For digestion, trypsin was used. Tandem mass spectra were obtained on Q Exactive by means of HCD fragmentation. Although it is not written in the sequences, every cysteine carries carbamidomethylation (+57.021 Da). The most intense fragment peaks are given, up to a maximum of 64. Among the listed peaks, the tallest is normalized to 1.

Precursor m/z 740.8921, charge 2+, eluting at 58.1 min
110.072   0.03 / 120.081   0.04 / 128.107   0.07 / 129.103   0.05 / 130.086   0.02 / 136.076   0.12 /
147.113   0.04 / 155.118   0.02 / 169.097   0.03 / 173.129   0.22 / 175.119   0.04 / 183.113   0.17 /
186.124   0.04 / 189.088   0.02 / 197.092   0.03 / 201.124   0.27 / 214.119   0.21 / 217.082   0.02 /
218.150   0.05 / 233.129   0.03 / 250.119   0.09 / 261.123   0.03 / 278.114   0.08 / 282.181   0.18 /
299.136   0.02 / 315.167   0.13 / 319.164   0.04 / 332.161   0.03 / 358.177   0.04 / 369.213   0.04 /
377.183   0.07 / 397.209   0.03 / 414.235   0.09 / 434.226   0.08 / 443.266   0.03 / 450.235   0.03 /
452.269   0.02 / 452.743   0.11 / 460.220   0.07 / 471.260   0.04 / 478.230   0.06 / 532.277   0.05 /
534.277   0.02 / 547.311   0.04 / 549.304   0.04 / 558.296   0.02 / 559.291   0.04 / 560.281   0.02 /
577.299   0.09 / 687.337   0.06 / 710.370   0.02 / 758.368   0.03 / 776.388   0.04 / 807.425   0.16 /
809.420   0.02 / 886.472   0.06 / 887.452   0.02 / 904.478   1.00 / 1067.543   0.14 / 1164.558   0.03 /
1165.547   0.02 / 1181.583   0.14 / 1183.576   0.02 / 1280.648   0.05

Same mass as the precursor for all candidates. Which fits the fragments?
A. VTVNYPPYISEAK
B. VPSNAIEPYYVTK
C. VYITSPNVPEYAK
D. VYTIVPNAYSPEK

Option A, VTVNYPPYISEAK.

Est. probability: 99%
Peaks accounted for:
* 904.478 = y8
* 201.124 = b2
* 173.129 = a2
* 214.119 = internal-VN
* 282.181 = b3-H2O
* 183.113 = b2-H2O
* 807.425 = y7
* 1181.583 = y10
* 1067.543 = y9
* 315.167 = internal-TVN
* 136.076 = Imm-Y
* 452.743 = y8^2
* 414.235 = b4
* 577.299 = b5
* 250.119 = internal-NY-CO
* 278.114 = internal-NY
* 434.226 = y4
* 377.183 = internal-VNY
* 478.230 = internal-TVNY
* 886.472 = y8-H2O
* 687.337 = internal-PPYISE
* 1280.648 = y11
* 218.150 = y2
* 129.103 = y1-H2O
* 471.260 = internal-PPYI
* 358.177 = internal-YPP
* 559.291 = b5-H2O
* 547.311 = y5
* 549.304 = a5
* 147.113 = y1
* 186.124 = internal-VN-CO
* 1164.558 = y10-NH3
* 261.123 = internal-YP
* 233.129 = internal-YP-CO
* 397.209 = b4-NH3
* 217.082 = internal-SE
* 189.088 = internal-SE-CO
* 130.086 = y1-NH3
* 710.370 = y6
* 887.452 = y8-NH3
* 534.277 = y9^2
* 558.296 = internal-PPYIS